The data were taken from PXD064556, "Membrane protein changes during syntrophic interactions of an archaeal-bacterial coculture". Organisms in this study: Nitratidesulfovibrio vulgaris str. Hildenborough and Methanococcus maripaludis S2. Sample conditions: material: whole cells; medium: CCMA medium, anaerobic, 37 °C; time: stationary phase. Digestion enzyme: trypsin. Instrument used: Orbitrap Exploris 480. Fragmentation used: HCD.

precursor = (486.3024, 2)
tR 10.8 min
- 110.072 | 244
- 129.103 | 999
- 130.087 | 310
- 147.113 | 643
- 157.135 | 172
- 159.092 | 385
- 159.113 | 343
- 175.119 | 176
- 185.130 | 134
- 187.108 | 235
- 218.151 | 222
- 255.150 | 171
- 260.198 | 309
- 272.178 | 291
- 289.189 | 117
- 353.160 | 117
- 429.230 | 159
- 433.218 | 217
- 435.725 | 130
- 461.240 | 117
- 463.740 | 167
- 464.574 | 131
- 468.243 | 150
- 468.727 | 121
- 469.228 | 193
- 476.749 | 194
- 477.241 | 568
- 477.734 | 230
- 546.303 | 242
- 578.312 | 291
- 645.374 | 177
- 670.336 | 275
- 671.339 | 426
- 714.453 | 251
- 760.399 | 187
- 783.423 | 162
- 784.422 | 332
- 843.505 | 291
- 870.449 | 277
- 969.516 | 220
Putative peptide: KEALLQAAK - secure
Elemental formula: C43H78N12O13
Mass error: +9.4 ppm
Cleavages seen: 5 of 8
From protein: Transcriptional regulator, TetR family (DVU_1690, Q72BE6)
Position in protein: 4-12
Measured neutral mass: 970.590 Da
Stretches of unproven order: A3-Q6
Assigned peaks: 129.103 -> y1-H2O | 130.087 -> y1-NH3 | 147.113 -> y1 | 218.151 -> y2 | 289.189 -> y3 | 714.453 -> y7 | 843.505 -> y8